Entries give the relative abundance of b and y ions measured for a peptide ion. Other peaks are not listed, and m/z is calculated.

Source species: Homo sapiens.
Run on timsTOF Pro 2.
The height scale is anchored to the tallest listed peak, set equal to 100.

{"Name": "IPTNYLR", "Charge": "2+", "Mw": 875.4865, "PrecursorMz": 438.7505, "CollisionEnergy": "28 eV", "x": [288.203, 312.192, 426.235, 451.266, 565.309, 589.298, 666.357, 763.410], "h": [54, 33, 33, 21, 62, 18, 92, 100], "ann": ["y2", "b3", "b4", "y3", "y4", "b5", "y5", "y6"]}

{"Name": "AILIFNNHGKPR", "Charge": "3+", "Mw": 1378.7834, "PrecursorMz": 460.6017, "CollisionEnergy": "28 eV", "x": [272.172, 297.677, 298.213, 354.699, 400.267, 411.720, 457.288, 485.254, 541.796, 594.347, 598.338, 708.390, 822.433, 969.501, 1082.585], "h": [41, 39, 18, 38, 58, 100, 68, 76, 49, 52, 8, 23, 18, 96, 9], "ann": ["y2", "y5^2", "b3", "y6^2", "y3", "y7^2", "y4", "y8^2", "y9^2", "y5", "y10^2", "y6", "y7", "y8", "y9"]}

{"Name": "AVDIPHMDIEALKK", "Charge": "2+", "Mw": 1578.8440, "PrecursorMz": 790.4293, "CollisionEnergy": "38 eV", "x": [275.208, 286.140, 388.292, 399.224, 459.329, 496.277, 588.372, 633.336, 701.456, 764.376, 816.483, 879.403, 947.523, 992.487, 1084.582, 1181.635, 1192.567, 1294.719, 1305.651, 1409.746, 1433.746], "h": [11, 78, 11, 52, 22, 78, 49, 24, 12, 11, 43, 66, 29, 44, 58, 100, 22, 54, 29, 42, 11], "ann": ["y2", "b3", "y3", "b4", "y4", "b5", "y5", "b6", "y6", "b7", "y7", "b8", "y8", "b9", "y9", "y10", "b11", "y11", "b12", "y12", "b13"]}

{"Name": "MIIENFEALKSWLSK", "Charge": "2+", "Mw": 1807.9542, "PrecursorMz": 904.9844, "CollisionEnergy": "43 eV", "x": [245.132, 347.229, 358.216, 487.258, 533.308, 601.301, 620.340, 748.370, 748.435, 861.519, 877.412, 932.556, 948.450, 1061.534, 1061.599, 1208.667, 1276.661, 1322.710, 1451.753, 1575.824], "h": [16, 64, 35, 99, 14, 43, 32, 86, 72, 100, 58, 61, 27, 15, 15, 50, 76, 15, 14, 34], "ann": ["b2", "y3", "b3", "b4", "y4", "b5", "y5", "b6", "y6", "y7", "b7", "y8", "b8", "b9", "y9", "y10", "b11", "y11", "y12", "b13"]}

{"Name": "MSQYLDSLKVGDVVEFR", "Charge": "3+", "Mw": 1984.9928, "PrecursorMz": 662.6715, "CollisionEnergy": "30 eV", "x": [322.187, 451.230, 510.202, 581.335, 624.851, 649.367, 682.364, 738.313, 738.906, 820.438, 821.415, 884.467, 920.484, 927.983], "h": [33, 20, 34, 91, 55, 67, 38, 14, 14, 14, 14, 46, 100, 32], "ann": ["y2", "y3", "b4", "y10^2", "y11^2", "y5", "y12^2", "b6", "y13^2", "y14^2", "y7", "y15^2", "y8", "y16^2"]}

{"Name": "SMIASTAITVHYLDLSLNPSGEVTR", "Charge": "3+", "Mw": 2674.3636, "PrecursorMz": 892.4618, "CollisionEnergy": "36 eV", "x": [219.080, 332.164, 373.196, 403.201, 430.217, 486.759, 561.299, 586.817, 638.324, 745.384, 752.379, 775.402, 850.934, 859.427, 966.001, 972.511, 1014.527, 1043.052, 1059.543, 1172.611, 1172.627, 1229.153, 1388.724, 1616.835], "h": [100, 71, 34, 58, 36, 67, 16, 73, 53, 96, 47, 14, 36, 58, 36, 29, 14, 51, 14, 79, 15, 86, 16, 36], "ann": ["b2", "b3", "y7^2", "b4", "y8^2", "y9^2", "y5", "y11^2", "b12^2", "y7", "b14^2", "b8", "y15^2", "y8", "b18^2", "y9", "b19^2", "y19^2", "y10", "y22^2", "y11", "y23^2", "b13", "b15"]}

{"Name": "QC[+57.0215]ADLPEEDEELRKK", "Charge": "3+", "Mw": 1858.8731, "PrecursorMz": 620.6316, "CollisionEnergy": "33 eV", "x": [275.208, 544.393, 588.245, 636.825, 693.367, 802.478, 866.415, 917.505], "h": [70, 36, 95, 100, 90, 52, 52, 68], "ann": ["y2", "y4", "b5", "y10^2", "y11^2", "y6", "y14^2", "y7"]}

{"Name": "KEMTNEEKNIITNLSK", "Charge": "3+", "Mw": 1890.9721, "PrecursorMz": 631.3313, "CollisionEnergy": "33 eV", "x": [234.145, 258.145, 347.229, 389.185, 461.272, 515.816, 552.753, 562.320, 580.338, 604.276, 644.859, 675.404, 701.880, 733.319, 788.488, 817.925, 862.361, 873.441, 902.531, 990.456, 1030.625, 1545.758], "h": [64, 34, 69, 67, 44, 85, 56, 81, 36, 63, 66, 100, 66, 18, 96, 67, 55, 30, 44, 14, 14, 18], "ann": ["y2", "b2", "y3", "b3", "y4", "y9^2", "b9^2", "y5", "y10^2", "b5", "y11^2", "y6", "y12^2", "b6", "y7", "y14^2", "b7", "b15^2", "y8", "b8", "y9", "b13"]}

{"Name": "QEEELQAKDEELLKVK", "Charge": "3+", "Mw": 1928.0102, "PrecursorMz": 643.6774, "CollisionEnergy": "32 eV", "x": [246.181, 374.276, 487.282, 487.360, 536.251, 551.329, 586.848, 600.444, 629.278, 650.877, 707.419, 729.487, 771.940, 828.373, 836.462, 858.529, 956.468, 973.556, 1101.651, 1172.688, 1300.747], "h": [24, 44, 35, 73, 31, 100, 60, 24, 23, 62, 53, 42, 22, 31, 51, 34, 44, 43, 42, 11, 9], "ann": ["y2", "y3", "y8^2", "y4", "b9^2", "y9^2", "y10^2", "y5", "b5", "y11^2", "y12^2", "y6", "y13^2", "b7", "y14^2", "y7", "b8", "y8", "y9", "y10", "y11"]}

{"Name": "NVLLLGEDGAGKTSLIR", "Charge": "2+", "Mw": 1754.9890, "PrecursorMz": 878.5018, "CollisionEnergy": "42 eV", "x": [327.203, 401.287, 440.287, 488.319, 553.371, 589.367, 739.435, 774.483, 845.520, 854.462, 902.542, 982.520, 1017.569, 1146.611, 1203.633, 1268.684, 1316.717, 1429.801, 1581.885], "h": [100, 45, 65, 42, 9, 51, 22, 27, 57, 42, 53, 9, 38, 21, 43, 38, 35, 9, 10], "ann": ["b3", "y3", "b4", "y4", "b5", "y5", "b7", "y7", "y8", "b8", "y9", "b10", "y10", "y11", "y12", "b13", "y13", "y14", "b16"]}